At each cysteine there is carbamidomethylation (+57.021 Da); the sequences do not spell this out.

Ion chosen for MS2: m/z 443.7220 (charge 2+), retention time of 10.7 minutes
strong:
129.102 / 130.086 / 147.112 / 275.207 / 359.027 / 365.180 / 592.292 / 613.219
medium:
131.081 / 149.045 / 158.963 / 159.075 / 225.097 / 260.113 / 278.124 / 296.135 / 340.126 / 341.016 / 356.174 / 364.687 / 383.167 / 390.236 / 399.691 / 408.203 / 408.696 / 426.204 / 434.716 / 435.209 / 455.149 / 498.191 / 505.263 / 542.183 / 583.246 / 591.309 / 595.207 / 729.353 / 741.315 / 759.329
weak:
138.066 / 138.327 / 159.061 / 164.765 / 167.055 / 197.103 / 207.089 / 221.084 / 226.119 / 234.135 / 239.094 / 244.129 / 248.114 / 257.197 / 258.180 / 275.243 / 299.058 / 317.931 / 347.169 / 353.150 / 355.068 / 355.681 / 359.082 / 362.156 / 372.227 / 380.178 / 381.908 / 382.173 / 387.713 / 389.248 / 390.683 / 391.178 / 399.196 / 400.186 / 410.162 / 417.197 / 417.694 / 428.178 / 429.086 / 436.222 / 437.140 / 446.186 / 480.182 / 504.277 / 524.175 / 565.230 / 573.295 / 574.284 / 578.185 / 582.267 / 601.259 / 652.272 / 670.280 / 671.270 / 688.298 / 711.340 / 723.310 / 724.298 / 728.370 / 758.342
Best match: ASHSDNKK (prob. 0.99)
Theoretical neutral mass: 885.4304 Da
Precursor mass error: -1.1 ppm
Protein: Saxitoxin and tetrodotoxin-binding protein 1 (A0A8C4IPC3)
Position in protein: 165-172
Neutral mass: 885.429 Da
Order taken from the database: none
Fragment ions:
* 147.11 = y1
* 275.21 = y2
* 389.25 = y3
* 504.28 = y4
* 591.31 = y5
* 728.37 = y6
* 364.69 = y6²⁺
* 408.20 = y7²⁺
* 159.08 = b2
* 296.14 = b3
* 383.17 = b4
* 498.19 = b5
* 129.10 = y1-H2O
* 130.09 = y1-NH3
* 257.20 = y2-H2O
* 258.18 = y2-NH3
* 372.23 = y3-NH3
* 244.13 = y4-NH3²⁺
* 573.30 = y5-H2O
* 574.28 = y5-NH3
* 711.34 = y6-NH3
* 355.68 = y6-H2O²⁺
* 356.17 = y6-NH3²⁺
* 399.20 = y7-H2O²⁺
* 399.69 = y7-NH3²⁺
* 278.12 = b3-H2O
* 480.18 = b5-H2O
* 595.21 = b6-NH3
* 723.31 = b7-NH3
* 362.16 = b7-NH3²⁺
* 131.08 = a2
* 434.72 = p-H2O²⁺
* 435.21 = p-NH3²⁺
* 340.13 = int(HSD)

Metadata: The biological source of the sample is Dicentrarchus labrax. Experimental condition: material: blood serum. Proteins were subjected to digestion with trypsin. Measurements were performed with Orbitrap Exploris 480 as the instrument.